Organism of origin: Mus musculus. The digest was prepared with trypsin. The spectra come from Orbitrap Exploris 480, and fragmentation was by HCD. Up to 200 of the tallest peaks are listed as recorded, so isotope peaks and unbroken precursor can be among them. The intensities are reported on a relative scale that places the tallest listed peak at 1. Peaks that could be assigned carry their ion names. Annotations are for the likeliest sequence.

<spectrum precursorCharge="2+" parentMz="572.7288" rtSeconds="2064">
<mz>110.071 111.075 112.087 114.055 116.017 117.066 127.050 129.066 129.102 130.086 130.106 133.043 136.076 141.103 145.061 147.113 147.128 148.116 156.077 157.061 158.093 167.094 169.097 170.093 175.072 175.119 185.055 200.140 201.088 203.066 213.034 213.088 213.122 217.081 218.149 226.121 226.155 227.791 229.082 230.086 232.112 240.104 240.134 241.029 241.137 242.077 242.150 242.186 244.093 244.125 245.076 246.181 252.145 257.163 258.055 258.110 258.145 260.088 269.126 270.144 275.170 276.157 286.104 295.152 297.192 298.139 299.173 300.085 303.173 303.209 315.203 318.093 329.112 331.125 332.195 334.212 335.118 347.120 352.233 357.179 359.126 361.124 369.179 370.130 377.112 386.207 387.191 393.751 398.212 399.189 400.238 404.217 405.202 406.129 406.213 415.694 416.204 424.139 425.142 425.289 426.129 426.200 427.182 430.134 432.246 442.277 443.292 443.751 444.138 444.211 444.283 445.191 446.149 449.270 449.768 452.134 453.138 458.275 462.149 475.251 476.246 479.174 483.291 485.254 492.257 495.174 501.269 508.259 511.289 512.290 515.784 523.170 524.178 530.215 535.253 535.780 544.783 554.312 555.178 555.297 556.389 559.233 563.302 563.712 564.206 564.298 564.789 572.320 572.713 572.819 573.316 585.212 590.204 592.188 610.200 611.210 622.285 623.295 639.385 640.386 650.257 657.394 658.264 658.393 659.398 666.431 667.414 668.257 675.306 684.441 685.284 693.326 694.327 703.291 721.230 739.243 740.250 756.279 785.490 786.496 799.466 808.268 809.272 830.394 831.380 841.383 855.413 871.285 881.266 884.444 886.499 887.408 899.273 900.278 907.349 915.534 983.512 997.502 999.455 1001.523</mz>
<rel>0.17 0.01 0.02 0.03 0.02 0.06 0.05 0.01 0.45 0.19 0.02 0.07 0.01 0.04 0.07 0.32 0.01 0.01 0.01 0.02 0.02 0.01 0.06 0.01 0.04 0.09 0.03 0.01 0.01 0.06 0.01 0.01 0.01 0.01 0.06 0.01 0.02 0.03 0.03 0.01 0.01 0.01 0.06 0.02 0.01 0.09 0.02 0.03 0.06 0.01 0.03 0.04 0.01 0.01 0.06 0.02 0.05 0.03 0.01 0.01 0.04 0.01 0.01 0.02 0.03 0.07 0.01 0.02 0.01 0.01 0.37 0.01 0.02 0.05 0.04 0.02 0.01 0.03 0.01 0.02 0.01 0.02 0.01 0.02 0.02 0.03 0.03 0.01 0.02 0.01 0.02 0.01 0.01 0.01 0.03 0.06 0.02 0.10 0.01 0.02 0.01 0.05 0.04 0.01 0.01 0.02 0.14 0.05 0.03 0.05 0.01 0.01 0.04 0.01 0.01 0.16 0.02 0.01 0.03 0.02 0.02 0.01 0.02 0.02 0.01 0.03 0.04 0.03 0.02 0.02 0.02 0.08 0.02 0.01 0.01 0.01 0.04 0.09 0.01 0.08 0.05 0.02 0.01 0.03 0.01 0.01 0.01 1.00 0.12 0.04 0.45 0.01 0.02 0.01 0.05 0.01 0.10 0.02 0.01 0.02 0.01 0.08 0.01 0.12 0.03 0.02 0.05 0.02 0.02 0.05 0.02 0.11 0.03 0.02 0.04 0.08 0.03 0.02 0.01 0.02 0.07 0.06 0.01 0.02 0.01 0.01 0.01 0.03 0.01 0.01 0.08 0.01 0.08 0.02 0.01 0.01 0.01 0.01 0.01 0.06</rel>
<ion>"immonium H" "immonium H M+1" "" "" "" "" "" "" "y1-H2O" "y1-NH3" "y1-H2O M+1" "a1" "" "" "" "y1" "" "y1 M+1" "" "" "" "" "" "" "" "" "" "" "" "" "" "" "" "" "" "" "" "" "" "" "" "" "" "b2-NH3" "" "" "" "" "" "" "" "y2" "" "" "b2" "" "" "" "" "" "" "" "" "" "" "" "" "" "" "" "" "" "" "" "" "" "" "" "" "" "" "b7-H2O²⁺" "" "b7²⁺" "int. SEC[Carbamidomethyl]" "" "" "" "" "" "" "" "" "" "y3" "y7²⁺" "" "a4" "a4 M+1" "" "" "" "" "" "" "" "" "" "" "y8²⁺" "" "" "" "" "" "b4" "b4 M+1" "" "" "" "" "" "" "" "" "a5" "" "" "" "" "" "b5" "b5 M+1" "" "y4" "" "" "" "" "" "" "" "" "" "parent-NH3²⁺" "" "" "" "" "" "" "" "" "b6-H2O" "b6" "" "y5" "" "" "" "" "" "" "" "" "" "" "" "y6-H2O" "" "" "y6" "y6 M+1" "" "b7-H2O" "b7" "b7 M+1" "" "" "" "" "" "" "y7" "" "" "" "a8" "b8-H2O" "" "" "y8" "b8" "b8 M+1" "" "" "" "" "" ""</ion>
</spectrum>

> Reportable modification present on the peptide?
Yes. To be listed: carbamidomethylation on C1, ammonia loss on N2 and carbamidomethylation on C8.

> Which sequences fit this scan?
* C[Carbamidomethyl]N[Ammonia-loss]GHASEC[Carbamidomethyl]VK (confidence 0.90)

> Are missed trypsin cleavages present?
No, none.

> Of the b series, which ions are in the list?
b2, b4, b5, b6, b7 and b8.

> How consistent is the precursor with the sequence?
theoretical_mz=572.7291; error=-0.6 ppm.